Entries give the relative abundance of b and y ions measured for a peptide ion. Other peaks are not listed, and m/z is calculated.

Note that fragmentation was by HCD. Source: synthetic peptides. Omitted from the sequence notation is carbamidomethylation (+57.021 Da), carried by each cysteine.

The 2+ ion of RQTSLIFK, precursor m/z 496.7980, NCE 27
-----
mz 147.113 intens 38 y1+
mz 293.669 intens 2 b5++
mz 294.181 intens 61 y2+
mz 350.211 intens 3 b6++
mz 407.265 intens 6 y3+
mz 473.247 intens 3 b4+
mz 586.331 intens 37 b5+
mz 699.415 intens 100 b6+
mz 836.488 intens 2 y7+
mz 846.483 intens 43 b7+
-----

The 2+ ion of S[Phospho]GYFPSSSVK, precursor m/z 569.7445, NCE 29
-----
mz 147.113 intens 6 y1+
mz 246.181 intens 1 y2+
mz 302.669 intens 3 y6++
mz 333.213 intens 2 y3+
mz 376.203 intens 7 y7++
mz 388.090 intens 33 b3+
mz 420.245 intens 3 y4+
mz 507.277 intens 4 y5+
mz 604.330 intens 69 y6+
mz 751.398 intens 100 y7+
mz 914.462 intens 2 y8+
mz 971.483 intens 2 y9+
-----

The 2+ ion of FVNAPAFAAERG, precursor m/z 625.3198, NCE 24
-----
mz 232.140 intens 1 y2+
mz 247.144 intens 25 b2+
mz 361.187 intens 40 b3+
mz 409.711 intens 23 y8++
mz 432.224 intens 36 b4+
mz 445.230 intens 3 y9++
mz 502.251 intens 6 y10++
mz 503.257 intens 6 y5+
mz 551.786 intens 2 y11++
mz 650.326 intens 5 y6+
mz 721.363 intens 5 y7+
mz 818.420 intens 100 b8+
mz 889.453 intens 13 y9+
mz 1003.496 intens 37 y10+
-----

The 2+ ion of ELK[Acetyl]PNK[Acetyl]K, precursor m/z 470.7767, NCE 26
-----
mz 147.113 intens 3 y1+
mz 243.134 intens 2 b2+
mz 317.218 intens 6 y2+
mz 349.713 intens 15 y5++
mz 413.239 intens 7 b3+
mz 431.261 intens 4 y3+
mz 528.314 intens 100 y4+
mz 698.420 intens 12 y5+
-----

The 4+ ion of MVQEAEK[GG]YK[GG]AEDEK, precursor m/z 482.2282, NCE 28
-----
mz 147.113 intens 25 y1+
mz 231.116 intens 38 b2+
mz 276.155 intens 65 y2+
mz 296.135 intens 2 y5++
mz 359.175 intens 28 b3+
mz 391.182 intens 23 y3+
mz 417.204 intens 22 y6++
mz 456.553 intens 2 y9+++
mz 465.721 intens 4 b7++
mz 488.217 intens 38 b4+
mz 498.735 intens 41 y7++
mz 520.225 intens 34 y4+
mz 523.246 intens 3 y11+++
mz 547.253 intens 9 b8++
mz 559.254 intens 15 b5+
mz 565.932 intens 9 y12+++
mz 591.262 intens 100 y5+
mz 598.955 intens 11 y13+++
mz 619.804 intens 48 y8++
mz 684.326 intens 17 y9++
mz 688.297 intens 5 b6+
mz 719.844 intens 19 y10++
mz 784.365 intens 30 y11++
mz 833.400 intens 15 y6+
mz 996.463 intens 12 y7+
-----

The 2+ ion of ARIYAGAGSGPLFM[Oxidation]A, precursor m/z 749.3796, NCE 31
-----
mz 228.146 intens 6 b2+
mz 237.090 intens 72 y2+
mz 341.230 intens 3 b3+
mz 380.709 intens 2 b8++
mz 384.159 intens 50 y3+
mz 452.735 intens 7 b10++
mz 501.262 intens 21 b11++
mz 504.293 intens 14 b4+
mz 557.804 intens 11 b12++
mz 575.330 intens 16 b5+
mz 594.296 intens 20 y5+
mz 631.338 intens 7 b13++
mz 632.352 intens 9 b6+
mz 651.317 intens 8 y6+
mz 703.389 intens 25 b7+
mz 704.856 intens 3 b14++
mz 760.410 intens 12 b8+
mz 795.371 intens 3 y8+
mz 847.442 intens 22 b9+
mz 904.464 intens 75 b10+
mz 1001.516 intens 3 b11+
mz 1114.600 intens 100 b12+
mz 1261.669 intens 57 b13+
-----

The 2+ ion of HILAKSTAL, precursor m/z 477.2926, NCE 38
-----
mz 132.102 intens 19 y1+
mz 203.139 intens 21 y2+
mz 251.150 intens 100 b2+
mz 282.187 intens 2 b5++
mz 304.187 intens 2 y3+
mz 325.703 intens 5 b6++
mz 364.234 intens 35 b3+
mz 376.227 intens 5 b7++
mz 391.219 intens 1 y4+
mz 435.271 intens 33 b4+
mz 519.314 intens 17 y5+
mz 563.366 intens 9 b5+
mz 590.351 intens 12 y6+
mz 650.398 intens 3 b6+
mz 703.435 intens 12 y7+
mz 816.519 intens 2 y8+
-----